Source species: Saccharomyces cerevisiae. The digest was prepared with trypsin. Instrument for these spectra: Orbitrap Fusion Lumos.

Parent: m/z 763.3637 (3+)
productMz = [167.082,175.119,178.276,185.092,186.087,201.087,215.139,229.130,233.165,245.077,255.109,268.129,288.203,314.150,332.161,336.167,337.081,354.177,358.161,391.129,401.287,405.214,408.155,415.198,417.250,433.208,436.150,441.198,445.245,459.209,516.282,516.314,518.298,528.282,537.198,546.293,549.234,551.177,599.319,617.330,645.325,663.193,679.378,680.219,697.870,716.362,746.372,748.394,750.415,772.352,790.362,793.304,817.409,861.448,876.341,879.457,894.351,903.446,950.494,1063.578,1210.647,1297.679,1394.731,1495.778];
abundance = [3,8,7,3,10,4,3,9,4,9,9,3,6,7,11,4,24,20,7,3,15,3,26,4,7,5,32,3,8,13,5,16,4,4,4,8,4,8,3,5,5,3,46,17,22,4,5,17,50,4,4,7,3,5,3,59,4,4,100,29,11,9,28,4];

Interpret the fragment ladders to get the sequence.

The precursor, m/z 763.3637 with charge state 3+, has neutral mass 2287.069 Da.

y ladder, starting at 19.018 for water plus a proton, read from the C-terminus:
y1 175.119: +156.101 = R
y2 288.203: +113.084 = L/I
y3 401.287: +113.084 = L/I
y4 516.314: +115.027 = D
y5 679.378: +163.064 = Y
y6 750.415: +71.037 = A
y7 879.457: +129.042 = E
y8 950.494: +71.037 = A
y9 1063.578: +113.084 = L/I
y10 1210.647: +147.069 = F
y11 1297.679: +87.032 = S
y12 1394.731: +97.052 = P
y13 1495.778: +101.047 = T
The last y ion falls 792.30 short of MH+, which corresponds to a stretch that the mass alone does not identify

We read the b series from the N-terminus, starting from a proton (1.007):
b2 186.087: +185.080 = a gap that fits A + N, or G + Q (order open)
b3 337.081: +150.994 = C(+47.98)
b4 436.150: +99.069 = V
b5 551.177: +115.027 = D
b6 680.219: +129.042 = E
b7 793.304: +113.085 = L/I
b8 894.351: +101.047 = T

Partial sequence: (185.080 Da)C(+47.98)VDELTPSFLAEAYDLLR. Read L as L or I.

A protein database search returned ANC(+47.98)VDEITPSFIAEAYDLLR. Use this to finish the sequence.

AN weighs 185.080, for the gap of 185.080.
The peptide's calculated mass is 2287.068 Da.

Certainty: good
What each peak is: 167.082 is internal PS-H2O; 175.119 is y1; 185.092 is internal PS; 186.087 is b2; 201.087 is internal AE; 215.139 is internal IT; 245.077 is internal DE; 288.203 is y2; 314.150 is internal PSF-H2O; 332.161 is internal PSF; 337.081 is b3; 358.161 is internal DEI; 401.287 is y3; 408.155 is a4; 433.208 is internal TPSF; 436.150 is b4; 445.245 is internal PSFI; 459.209 is internal DEIT; 516.282 is internal PSFIA; 516.314 is y4; 551.177 is b5; 645.325 is internal PSFIAE; 663.193 is b6-NH3; 679.378 is y5; 680.219 is b6; 697.870 is y12^2+; 748.394 is y13^2+; 750.415 is y6; 793.304 is b7; 861.448 is y7-H2O; 876.341 is b8-H2O; 879.457 is y7; 894.351 is b8; 950.494 is y8; 1063.578 is y9; 1210.647 is y10; 1297.679 is y11; 1394.731 is y12; 1495.778 is y13